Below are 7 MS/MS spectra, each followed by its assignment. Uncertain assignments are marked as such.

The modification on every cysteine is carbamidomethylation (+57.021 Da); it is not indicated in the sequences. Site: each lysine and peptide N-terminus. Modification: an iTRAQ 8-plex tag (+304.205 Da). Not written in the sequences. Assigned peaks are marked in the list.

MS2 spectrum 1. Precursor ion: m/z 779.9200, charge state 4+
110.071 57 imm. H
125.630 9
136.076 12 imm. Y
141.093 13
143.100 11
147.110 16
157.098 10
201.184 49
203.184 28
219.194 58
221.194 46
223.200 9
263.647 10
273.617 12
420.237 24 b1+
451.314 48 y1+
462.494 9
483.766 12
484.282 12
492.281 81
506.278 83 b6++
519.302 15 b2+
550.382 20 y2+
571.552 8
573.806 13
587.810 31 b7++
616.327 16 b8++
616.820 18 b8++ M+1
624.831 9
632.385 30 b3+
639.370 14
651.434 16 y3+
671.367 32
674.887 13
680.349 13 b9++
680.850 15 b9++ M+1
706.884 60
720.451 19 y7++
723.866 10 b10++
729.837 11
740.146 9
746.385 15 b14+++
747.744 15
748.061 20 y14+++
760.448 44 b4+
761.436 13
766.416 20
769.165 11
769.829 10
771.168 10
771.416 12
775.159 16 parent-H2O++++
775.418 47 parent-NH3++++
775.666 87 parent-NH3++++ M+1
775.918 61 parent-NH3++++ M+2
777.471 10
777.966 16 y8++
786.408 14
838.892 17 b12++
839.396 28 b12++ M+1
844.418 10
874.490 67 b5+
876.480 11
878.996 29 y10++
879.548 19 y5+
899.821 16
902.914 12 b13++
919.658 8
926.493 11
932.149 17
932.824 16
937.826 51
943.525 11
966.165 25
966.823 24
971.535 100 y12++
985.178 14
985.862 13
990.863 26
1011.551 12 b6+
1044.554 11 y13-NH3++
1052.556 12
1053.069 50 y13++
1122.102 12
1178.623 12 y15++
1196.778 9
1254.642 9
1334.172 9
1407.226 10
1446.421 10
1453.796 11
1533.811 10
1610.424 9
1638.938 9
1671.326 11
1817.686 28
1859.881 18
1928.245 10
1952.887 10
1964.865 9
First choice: DVLQNHYGQSDDQKVETVK selected as M+1, 0.99
Molecular formula: C114[13C]21H219N36[15N]3O44 | Monoisotopic mass: 3114.6714 Da

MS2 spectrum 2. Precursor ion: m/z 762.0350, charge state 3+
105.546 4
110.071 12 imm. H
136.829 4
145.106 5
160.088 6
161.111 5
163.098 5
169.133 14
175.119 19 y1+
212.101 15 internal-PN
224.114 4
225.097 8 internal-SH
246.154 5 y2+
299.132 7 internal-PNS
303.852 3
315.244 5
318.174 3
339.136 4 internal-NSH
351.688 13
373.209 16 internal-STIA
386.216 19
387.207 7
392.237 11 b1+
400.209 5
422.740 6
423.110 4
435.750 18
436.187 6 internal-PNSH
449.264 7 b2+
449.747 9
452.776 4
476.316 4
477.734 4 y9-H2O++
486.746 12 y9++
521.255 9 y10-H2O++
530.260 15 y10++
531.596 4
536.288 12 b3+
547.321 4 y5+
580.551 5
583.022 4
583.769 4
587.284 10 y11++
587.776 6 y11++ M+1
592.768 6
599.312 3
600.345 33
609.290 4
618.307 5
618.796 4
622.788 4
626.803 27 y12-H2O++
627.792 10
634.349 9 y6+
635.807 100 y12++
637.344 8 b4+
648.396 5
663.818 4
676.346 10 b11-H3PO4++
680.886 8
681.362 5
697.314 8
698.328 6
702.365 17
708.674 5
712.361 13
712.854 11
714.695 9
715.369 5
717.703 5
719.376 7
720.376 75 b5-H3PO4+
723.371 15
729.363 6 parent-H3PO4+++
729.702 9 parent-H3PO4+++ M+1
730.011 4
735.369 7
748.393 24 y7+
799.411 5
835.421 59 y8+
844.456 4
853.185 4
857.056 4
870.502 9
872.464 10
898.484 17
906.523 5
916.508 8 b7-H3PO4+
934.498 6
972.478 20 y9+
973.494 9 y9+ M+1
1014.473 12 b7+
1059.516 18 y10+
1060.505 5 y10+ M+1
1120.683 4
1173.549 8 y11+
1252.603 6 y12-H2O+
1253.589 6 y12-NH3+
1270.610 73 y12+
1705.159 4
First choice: SGSTT[Phospho]PVPNSHSNSSTIAR, 0.98
Molecular formula: C83[13C]7H151N29[15N]O37P | Monoisotopic mass: 2283.0799 Da

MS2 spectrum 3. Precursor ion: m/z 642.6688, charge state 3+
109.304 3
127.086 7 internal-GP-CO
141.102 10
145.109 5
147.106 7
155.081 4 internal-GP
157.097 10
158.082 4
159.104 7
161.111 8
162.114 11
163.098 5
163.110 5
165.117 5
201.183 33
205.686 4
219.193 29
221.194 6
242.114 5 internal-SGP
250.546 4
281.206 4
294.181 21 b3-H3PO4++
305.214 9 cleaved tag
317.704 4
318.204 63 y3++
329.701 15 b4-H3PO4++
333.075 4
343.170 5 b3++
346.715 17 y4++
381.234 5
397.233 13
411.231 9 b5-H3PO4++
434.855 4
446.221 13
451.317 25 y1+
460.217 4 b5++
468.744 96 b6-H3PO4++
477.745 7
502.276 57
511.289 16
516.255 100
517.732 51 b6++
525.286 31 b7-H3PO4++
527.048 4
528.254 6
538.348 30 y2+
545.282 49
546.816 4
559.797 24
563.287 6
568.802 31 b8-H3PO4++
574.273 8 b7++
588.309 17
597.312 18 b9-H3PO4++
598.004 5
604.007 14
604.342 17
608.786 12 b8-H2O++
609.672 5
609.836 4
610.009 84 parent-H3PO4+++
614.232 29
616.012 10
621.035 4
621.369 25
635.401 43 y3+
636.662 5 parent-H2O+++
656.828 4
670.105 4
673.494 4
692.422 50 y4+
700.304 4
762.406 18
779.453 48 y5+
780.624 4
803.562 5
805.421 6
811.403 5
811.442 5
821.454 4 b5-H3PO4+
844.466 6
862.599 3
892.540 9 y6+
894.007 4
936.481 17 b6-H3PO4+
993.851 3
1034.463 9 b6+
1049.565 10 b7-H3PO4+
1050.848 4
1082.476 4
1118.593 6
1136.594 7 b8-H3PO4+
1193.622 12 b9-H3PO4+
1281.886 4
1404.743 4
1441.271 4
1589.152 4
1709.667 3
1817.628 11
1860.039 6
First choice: RGS[Phospho]AYDLSGPSK, 0.99
Molecular formula: C66[13C]14H133N22[15N]2O28P | Monoisotopic mass: 1924.9869 Da

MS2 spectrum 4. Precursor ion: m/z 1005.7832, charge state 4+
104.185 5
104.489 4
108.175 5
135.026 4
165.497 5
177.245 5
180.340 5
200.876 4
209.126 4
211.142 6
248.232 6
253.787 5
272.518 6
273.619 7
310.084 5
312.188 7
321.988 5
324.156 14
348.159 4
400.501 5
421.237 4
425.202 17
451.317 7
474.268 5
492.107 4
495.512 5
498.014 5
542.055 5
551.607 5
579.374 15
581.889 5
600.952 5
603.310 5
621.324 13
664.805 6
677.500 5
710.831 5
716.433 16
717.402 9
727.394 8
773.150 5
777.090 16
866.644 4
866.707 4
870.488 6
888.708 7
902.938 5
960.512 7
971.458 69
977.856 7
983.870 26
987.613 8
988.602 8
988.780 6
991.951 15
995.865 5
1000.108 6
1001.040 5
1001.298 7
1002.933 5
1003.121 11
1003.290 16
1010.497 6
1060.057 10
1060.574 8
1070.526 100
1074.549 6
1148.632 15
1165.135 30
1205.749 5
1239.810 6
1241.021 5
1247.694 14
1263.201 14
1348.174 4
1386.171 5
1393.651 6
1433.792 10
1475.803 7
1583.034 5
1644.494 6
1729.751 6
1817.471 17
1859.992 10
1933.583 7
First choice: none found

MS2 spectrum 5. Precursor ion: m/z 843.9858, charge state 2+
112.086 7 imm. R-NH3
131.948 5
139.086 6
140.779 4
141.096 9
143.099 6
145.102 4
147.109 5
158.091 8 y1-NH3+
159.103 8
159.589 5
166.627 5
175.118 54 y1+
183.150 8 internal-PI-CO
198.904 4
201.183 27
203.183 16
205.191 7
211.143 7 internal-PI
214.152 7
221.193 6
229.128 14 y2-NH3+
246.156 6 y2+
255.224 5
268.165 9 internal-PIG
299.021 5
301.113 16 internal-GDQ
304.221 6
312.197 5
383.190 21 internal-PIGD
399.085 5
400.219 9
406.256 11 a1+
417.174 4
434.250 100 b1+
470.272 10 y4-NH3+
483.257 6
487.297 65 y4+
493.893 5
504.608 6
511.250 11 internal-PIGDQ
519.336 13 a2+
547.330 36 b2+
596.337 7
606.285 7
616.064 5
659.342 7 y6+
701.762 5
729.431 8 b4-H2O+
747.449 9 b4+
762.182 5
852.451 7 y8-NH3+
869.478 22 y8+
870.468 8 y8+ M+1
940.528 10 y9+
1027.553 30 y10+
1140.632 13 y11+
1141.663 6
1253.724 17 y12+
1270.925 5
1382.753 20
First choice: ELISAPIGDQIAR, 0.99
Molecular formula: C67[13C]7H127N20[15N]O23 | Monoisotopic mass: 1685.9619 Da

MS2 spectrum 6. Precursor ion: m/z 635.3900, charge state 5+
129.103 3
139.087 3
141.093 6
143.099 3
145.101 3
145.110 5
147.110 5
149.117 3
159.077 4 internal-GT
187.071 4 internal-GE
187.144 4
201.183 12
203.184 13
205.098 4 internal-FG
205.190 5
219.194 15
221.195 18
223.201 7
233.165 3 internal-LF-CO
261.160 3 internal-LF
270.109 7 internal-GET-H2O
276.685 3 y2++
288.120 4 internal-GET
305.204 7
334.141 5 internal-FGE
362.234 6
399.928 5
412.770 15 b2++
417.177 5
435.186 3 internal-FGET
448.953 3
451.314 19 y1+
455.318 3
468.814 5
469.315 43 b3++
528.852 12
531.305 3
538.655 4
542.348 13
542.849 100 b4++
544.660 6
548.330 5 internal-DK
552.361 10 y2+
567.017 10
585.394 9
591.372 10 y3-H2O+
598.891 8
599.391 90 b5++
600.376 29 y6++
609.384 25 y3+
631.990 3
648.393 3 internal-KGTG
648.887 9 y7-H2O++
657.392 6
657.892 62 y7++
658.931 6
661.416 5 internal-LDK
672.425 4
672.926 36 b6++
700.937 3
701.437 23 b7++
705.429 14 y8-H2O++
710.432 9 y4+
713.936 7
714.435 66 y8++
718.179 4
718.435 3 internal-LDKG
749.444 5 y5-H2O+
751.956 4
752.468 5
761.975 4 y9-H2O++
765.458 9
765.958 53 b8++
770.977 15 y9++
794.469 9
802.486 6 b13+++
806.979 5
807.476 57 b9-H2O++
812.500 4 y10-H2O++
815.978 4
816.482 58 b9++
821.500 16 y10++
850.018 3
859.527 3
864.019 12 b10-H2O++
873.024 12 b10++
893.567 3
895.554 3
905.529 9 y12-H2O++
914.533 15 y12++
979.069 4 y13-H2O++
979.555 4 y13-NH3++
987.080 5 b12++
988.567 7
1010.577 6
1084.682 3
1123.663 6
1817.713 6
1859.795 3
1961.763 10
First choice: SKLFIFGETLLDKGTGTK selected as M+1, 0.99
Molecular formula: C118[13C]28H243N33[15N]4O39 | Monoisotopic mass: 3170.8990 Da

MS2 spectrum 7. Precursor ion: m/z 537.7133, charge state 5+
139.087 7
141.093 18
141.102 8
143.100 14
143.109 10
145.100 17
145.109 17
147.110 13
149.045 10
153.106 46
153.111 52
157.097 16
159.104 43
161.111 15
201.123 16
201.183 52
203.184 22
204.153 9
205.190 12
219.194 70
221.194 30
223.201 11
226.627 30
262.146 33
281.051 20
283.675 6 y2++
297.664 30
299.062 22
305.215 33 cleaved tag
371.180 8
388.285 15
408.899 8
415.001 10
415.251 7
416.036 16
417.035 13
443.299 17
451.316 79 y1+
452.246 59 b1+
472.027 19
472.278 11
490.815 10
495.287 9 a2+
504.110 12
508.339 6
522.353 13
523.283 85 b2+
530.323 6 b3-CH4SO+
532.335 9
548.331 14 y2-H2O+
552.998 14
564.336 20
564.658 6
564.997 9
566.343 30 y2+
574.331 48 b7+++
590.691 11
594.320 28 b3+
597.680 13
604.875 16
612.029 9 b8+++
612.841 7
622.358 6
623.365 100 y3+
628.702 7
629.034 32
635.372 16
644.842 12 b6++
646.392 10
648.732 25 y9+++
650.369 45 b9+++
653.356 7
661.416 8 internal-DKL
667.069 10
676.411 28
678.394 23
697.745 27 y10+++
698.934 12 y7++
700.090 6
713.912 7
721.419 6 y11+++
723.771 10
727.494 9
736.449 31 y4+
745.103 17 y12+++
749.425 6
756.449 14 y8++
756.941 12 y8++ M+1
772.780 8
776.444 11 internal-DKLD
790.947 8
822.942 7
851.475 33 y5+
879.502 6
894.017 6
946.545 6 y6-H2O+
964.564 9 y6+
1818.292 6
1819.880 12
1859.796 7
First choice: M[Oxidation]AAM[Oxidation]KDKLDLGDK, 0.99
Molecular formula: C88[13C]28H202N28[15N]4O34S2 | Monoisotopic mass: 2683.5323 Da

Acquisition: The sample was sourced from Phaeodactylum tricornutum. Run on LTQ Orbitrap Velos.